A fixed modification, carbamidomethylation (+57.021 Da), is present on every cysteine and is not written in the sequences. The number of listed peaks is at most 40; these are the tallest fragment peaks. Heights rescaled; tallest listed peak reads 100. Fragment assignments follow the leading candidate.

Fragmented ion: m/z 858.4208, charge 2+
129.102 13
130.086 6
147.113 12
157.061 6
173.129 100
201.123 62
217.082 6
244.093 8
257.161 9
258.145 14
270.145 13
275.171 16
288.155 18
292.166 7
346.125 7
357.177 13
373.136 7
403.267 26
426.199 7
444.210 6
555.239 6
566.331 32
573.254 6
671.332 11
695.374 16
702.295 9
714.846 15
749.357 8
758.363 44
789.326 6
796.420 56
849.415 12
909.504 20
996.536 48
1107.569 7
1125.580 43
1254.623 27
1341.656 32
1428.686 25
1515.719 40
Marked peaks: {"147.11": "y1 +K", "275.17": "y2 +Q", "403.27": "y3 +K", "566.33": "y4 +Y", "695.37": "y5 +E", "796.42": "y6 +T", "909.50": "y7 +I", "996.54": "y8 +S", "1125.58": "y9 +E", "1254.62": "y10 +E", "1341.66": "y11 +S", "671.33": "y11^2", "1428.69": "y12 +S", "714.85": "y12^2", "1515.72": "y13 +S", "758.36": "y13^2", "201.12": "b2 +SL", "288.16": "b3 +S", "129.10": "y1-H2O", "130.09": "y1-NH3", "257.16": "y2-H2O", "258.15": "y2-NH3", "1107.57": "y9-H2O", "749.36": "y13-H2O^2", "270.15": "b3-H2O", "357.18": "b4-H2O", "444.21": "b5-H2O", "573.25": "b6-H2O", "702.30": "b7-H2O", "789.33": "b8-H2O", "173.13": "a2", "849.42": "p-H2O^2", "217.08": "internal SE", "292.17": "internal YK", "346.13": "internal SEE"}
Potential peptides:
1. SLSSSEESITEYKQK (confidence 0.99)
PTMs: none
Monoisotopic mass: 1714.8261 Da
Precursor error: +0.5 ppm
Explained intensity: 96%
Backbone bonds with an ion: 13 of 14
Organism: Homo sapiens
Residues the ladder does not order: S1-L2

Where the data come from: Species of origin: Homo sapiens. Breast milk peptide extracts analysed by HPLC-high resolution MS/MS on a Q Exactive instrument; peptides matched to bovine milk proteins. Experimental condition: material: breast milk. Peptide fragmentation: HCD.